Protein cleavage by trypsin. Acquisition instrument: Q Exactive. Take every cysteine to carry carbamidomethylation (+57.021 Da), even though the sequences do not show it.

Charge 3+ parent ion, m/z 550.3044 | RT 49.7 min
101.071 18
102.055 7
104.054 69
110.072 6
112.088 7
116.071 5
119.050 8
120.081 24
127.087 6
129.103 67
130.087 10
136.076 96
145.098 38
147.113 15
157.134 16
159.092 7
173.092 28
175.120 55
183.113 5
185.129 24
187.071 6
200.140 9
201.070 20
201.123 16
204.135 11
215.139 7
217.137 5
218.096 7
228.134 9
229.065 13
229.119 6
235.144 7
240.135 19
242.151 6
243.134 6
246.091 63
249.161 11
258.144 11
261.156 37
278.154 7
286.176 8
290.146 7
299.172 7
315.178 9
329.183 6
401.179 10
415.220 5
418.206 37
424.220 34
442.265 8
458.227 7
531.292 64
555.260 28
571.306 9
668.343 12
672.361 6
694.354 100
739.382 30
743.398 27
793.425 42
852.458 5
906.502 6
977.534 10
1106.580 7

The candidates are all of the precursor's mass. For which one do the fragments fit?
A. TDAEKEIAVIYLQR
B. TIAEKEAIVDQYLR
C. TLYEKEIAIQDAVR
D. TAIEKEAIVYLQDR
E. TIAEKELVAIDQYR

TAIEKEAIVYLQDR, choice D. Looking at matched b and y ions, we get 1 for A, 11 for B, 3 for C, 14 for D and 8 for E.

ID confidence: 99%
Fragment assignments: Imm-Q = 101.071, Imm-E = 102.055, Imm-R-NH3 = 112.088, Imm-Y = 136.076, a2 = 145.098, int. AI-CO = 157.134, b2 = 173.092, y1 = 175.120, int. AI = 185.129, int. IE-CO = 215.139, int. EK-H2O = 240.135, int. LQ = 242.151, int. IE = 243.134, int. EK = 258.144, b3 = 286.176, y2 = 290.146, int. KEA = 329.183, y3-NH3 = 401.179, b4 = 415.220, y3 = 418.206, int. AIEK = 442.265, int. EKEA = 458.227, y4 = 531.292, b6 = 672.361, y5 = 694.354, b7 = 743.398, y6 = 793.425, y7 = 906.502, y8 = 977.534, y9 = 1106.580
Likely co-fragmented peptide: MNIAIMYGGK (2+, m/z 549.28): y1 = 147.113, y2 = 204.135, b2 = 246.091, y3 = 261.156, y4 = 424.220, y5 = 555.260, y6 = 668.343, y7 = 739.382